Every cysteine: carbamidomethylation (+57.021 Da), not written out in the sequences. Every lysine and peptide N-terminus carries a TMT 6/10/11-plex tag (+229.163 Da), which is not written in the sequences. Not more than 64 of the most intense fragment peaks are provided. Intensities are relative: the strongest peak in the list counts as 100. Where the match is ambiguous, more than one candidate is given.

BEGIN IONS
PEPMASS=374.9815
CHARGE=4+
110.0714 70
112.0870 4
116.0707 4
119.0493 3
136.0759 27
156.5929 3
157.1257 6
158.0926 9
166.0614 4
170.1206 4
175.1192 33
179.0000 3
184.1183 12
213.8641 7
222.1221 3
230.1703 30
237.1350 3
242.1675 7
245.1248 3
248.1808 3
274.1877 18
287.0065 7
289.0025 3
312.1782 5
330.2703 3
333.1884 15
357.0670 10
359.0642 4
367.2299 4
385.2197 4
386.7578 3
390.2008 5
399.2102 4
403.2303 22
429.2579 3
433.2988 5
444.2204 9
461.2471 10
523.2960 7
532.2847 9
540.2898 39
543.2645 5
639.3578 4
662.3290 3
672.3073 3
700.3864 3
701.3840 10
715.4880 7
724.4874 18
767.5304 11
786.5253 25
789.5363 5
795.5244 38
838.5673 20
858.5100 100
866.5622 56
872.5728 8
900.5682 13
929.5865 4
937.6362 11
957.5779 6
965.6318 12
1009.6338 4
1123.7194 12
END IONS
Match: HKAAVAQASR, almost certain, 99%
Modifications: only the fixed ones
Calculated monoisotopic mass: 1495.8989 Da
Matched intensity: 48%
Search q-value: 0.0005
Source protein: Unconventional myosin-XVIIIa (MYO18A, Q92614)
Protein positions: 1762-1771
Observed mass: 1495.897 Da
Stretches of unproven order: A8-S9
Labelled peaks:
  175.12 y1
  333.19 y3
  461.25 y4
  532.28 y5
  367.23 b1
  184.12 b1²⁺
  724.49 b2
  242.17 b2³⁺
  795.52 b3
  866.56 b4
  965.63 b5
  158.09 y1-NH3
  245.12 y2-NH3
  444.22 y4-NH3
  222.12 y4-H2O²⁺
  767.53 a3
  838.57 a4
  937.64 a5
  110.07 H immonium
  112.09 R-NH3 immonium
  230.17 intact tag

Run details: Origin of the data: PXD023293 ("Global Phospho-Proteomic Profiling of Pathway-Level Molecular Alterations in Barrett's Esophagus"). The sample was obtained from Homo sapiens. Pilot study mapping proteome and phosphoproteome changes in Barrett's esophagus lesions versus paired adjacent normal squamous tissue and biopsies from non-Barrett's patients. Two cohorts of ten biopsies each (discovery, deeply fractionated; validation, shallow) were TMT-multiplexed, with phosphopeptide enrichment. Sample details: material: esophageal biopsy; multiplexed: Barrett's esophagus, paired adjacent normal and non-Barrett's control biopsies. Proteolytic enzyme: trypsin. Which instrument? Q Exactive HF-X. Fragments with a clear isotope pattern were recalculated as singly charged ions.